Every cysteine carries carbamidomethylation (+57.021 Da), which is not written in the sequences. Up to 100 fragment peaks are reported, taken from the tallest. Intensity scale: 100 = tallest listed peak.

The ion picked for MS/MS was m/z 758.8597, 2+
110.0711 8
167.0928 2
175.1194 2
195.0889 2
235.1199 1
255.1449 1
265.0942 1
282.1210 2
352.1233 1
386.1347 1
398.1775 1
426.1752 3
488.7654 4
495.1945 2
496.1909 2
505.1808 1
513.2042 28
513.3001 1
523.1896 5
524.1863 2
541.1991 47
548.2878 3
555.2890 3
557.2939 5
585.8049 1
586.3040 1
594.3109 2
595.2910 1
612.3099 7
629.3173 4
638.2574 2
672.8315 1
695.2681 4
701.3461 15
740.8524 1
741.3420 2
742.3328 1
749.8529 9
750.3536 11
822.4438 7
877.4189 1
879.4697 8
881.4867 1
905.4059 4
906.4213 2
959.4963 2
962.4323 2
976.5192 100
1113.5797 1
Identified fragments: 976.5192 -> y10 | 541.1991 -> b6 | 513.2042 -> a6 | 701.3461 -> y15²⁺ | 750.3536 -> precursor-NH3²⁺ | 749.8529 -> precursor-H2O²⁺ | 110.0711 -> Imm-H | 879.4697 -> y9 | 612.3099 -> y6 | 822.4438 -> y8 | 523.1896 -> b6-H2O | 557.2939 -> y11²⁺ | 488.7654 -> y10²⁺ | 695.2681 -> b8 | 629.3173 -> y13²⁺ | 905.4059 -> b10 | 555.2890 -> y5 | 638.2574 -> b7 | 962.4323 -> b11 | 959.4963 -> y10-NH3 | 282.1210 -> internal-SGH | 175.1194 -> y1 | 195.0889 -> internal-GH | 167.0928 -> internal-GH-CO | 877.4189 -> a10 | 672.8315 -> y14²⁺ | 1113.5797 -> y11 | 586.3040 -> y12²⁺+i | 255.1449 -> y2-NH3 | 585.8049 -> y12²⁺ | 386.1347 -> b5-H2O | 235.1199 -> internal-HP
Call: DGSSGHPGPIGP[Oxidation]P[Oxidation]GPR [0.60]; else DGSSGHPGPIGPP[Oxidation]GP[Oxidation]R [0.15]
Too few site-determining ions to place the modification firmly.
Neutral mass: 1515.705 Da

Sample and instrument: The biological material was derived from Rattus norvegicus. Recorded for this sample: material: decellularized polycaprolactone fiber reinforced biotube. The protein sample was treated with trypsin for digestion. How were the spectra acquired? On Orbitrap Fusion, using HCD.